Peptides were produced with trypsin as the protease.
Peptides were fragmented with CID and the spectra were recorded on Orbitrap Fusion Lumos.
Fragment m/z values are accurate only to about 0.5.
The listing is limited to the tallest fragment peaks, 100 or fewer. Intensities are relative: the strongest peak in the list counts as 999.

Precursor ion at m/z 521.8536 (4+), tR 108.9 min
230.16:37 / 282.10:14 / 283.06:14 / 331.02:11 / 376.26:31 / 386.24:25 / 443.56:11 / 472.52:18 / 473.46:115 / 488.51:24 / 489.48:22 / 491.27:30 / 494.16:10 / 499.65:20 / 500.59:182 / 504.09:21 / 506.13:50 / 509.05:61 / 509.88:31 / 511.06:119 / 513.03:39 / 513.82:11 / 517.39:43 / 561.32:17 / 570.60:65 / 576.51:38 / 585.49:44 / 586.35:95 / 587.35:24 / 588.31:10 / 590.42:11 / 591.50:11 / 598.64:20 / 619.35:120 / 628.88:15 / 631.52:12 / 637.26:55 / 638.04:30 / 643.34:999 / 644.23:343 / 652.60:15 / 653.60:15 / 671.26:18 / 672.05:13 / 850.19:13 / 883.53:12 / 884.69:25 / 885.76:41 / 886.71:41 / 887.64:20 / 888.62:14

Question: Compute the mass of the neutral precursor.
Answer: A neutral mass of 2083.385 Da follows from (m/z − 1.00728) × 4.

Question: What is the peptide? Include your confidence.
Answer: [TMT6plex]-TGTVK[TMT6plex]VPK[TMT6plex]PIK[TMT6plex]
Estimated confidence: 99%

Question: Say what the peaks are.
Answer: y1 (376.26), b5^2 (473.46), b8^3 (500.59), y3 (586.35), y3 13C (587.35)

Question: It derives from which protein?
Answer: protein-ribulosamine 3-kinase (Fn3krp, F7F739), residues 591 to 601.

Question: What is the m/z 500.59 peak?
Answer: The annotation at m/z 500.59 is b8^3, which stands for the first 8 residues (TGTVKVPK), charge 3+.

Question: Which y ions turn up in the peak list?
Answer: y1 and y3.

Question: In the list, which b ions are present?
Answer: b5 and b8.